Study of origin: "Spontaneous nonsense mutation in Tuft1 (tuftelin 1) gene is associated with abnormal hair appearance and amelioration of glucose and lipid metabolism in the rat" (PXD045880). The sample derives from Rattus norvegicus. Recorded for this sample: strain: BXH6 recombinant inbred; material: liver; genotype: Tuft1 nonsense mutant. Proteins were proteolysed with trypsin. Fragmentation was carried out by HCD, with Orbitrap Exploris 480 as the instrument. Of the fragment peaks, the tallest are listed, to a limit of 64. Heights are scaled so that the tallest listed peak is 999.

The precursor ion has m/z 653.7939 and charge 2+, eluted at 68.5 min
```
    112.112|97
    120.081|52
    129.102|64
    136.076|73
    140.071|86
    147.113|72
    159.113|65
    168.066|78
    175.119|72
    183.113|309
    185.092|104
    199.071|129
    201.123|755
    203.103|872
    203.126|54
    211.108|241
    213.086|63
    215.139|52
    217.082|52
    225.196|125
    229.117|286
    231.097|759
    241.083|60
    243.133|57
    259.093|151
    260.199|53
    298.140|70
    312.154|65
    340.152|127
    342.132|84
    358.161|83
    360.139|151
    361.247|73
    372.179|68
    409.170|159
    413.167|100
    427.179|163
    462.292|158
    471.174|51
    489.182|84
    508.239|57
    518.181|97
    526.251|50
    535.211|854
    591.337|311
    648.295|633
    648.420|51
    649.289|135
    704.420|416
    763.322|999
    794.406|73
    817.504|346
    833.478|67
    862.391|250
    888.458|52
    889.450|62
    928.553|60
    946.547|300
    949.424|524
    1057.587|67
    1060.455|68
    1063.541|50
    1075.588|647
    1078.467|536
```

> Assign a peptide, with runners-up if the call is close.
EVESVDLPNC(mmts)R (0.99)

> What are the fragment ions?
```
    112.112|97 n/a
    120.081|52 n/a
    129.102|64 n/a
    136.076|73 n/a
    140.071|86 n/a
    147.113|72 n/a
    159.113|65 n/a
    168.066|78 n/a
    175.119|72 y1
    183.113|309 n/a
    185.092|104 n/a
    199.071|129 int ES-H2O
    201.123|755 a2
    203.103|872 n/a
    203.126|54 n/a
    211.108|241 b2-H2O
    213.086|63 n/a
    215.139|52 n/a
    217.082|52 int ES
    225.196|125 n/a
    229.117|286 b2
    231.097|759 n/a
    241.083|60 n/a
    243.133|57 n/a
    259.093|151 n/a
    260.199|53 n/a
    298.140|70 n/a
    312.154|65 n/a
    340.152|127 b3-H2O
    342.132|84 n/a
    358.161|83 b3
    360.139|151 n/a
    361.247|73 n/a
    372.179|68 n/a
    409.170|159 n/a
    413.167|100 n/a
    427.179|163 b4-H2O
    462.292|158 n/a
    471.174|51 n/a
    489.182|84 n/a
    508.239|57 n/a
    518.181|97 y4-NH3
    526.251|50 b5-H2O
    535.211|854 y4
    591.337|311 n/a
    648.295|633 y5
    648.420|51 n/a
    649.289|135 n/a
    704.420|416 n/a
    763.322|999 y6
    794.406|73 n/a
    817.504|346 n/a
    833.478|67 n/a
    862.391|250 y7
    888.458|52 n/a
    889.450|62 n/a
    928.553|60 n/a
    946.547|300 n/a
    949.424|524 y8
    1057.587|67 n/a
    1060.455|68 y9-H2O
    1063.541|50 n/a
    1075.588|647 n/a
    1078.467|536 y9
```
Probable co-eluting peptide: TEEELLETTLK, 2+, precursor 653.34. Ions: y1 147.113, b2 231.097, y2 260.199, b3 360.139, y3 361.247, y4 462.292, b4 489.182, y5 591.337, y6 704.420, y7 817.504, y8 946.547, y9 1075.588